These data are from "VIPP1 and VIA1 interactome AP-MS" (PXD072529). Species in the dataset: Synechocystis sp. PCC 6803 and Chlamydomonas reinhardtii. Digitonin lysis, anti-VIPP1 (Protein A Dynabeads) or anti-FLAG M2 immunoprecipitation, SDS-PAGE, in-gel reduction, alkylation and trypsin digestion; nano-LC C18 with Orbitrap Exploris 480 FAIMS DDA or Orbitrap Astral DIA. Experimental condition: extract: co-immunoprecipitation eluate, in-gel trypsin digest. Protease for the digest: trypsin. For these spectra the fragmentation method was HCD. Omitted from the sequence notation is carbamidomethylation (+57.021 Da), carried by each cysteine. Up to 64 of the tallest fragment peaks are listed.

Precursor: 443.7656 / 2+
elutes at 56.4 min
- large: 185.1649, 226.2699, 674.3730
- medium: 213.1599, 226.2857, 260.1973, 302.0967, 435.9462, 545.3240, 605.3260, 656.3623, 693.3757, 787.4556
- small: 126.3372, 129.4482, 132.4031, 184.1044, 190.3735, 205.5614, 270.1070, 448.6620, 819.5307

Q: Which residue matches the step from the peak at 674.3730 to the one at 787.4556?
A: The spacing of 113.0826 matches leucine or isoleucine (L/I), whose residue mass is 113.0841.

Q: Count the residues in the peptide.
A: Residue count: 8.

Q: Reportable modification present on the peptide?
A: No modification to report.

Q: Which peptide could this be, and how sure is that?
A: VLEGLDLK
Assignment confidence: very strong

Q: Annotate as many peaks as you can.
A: a2 at 185.1649 | y6 at 674.3730 | y7 at 787.4556 | y6-H2O at 656.3623 | y2 at 260.1973 | y5 at 545.3240 | b2 at 213.1599